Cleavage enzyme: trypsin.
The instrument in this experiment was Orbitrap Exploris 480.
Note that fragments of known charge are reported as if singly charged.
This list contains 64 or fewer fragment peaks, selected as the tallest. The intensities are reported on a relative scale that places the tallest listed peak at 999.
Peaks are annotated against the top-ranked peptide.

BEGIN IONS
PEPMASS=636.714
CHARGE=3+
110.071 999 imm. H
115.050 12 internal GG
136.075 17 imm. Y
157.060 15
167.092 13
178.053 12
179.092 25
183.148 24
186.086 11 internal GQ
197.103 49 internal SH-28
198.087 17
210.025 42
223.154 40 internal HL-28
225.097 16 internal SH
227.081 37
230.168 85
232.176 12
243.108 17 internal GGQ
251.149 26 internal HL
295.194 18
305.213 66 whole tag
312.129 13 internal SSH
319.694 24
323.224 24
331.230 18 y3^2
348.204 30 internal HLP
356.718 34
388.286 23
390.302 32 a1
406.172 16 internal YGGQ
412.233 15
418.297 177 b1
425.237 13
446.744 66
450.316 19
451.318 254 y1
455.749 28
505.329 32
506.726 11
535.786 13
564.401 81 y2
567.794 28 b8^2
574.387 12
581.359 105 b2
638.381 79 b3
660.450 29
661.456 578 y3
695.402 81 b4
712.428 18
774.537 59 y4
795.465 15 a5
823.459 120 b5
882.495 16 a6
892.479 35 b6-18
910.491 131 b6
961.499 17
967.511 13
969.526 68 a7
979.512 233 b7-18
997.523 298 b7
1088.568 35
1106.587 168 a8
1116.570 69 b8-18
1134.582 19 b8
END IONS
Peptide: [+304.2071]-IYGGQSSHLPLK[+304.2071], 99%
PTMs: a TMTpro tag on the N-terminus and a TMTpro tag on K12 | Elemental formula: C75[13C]14H144N18[15N]4O23 | Theoretical neutral mass: 1907.1126 Da | Share of listed intensity explained: 85% | Backbone bonds with an ion: 11 of 11 | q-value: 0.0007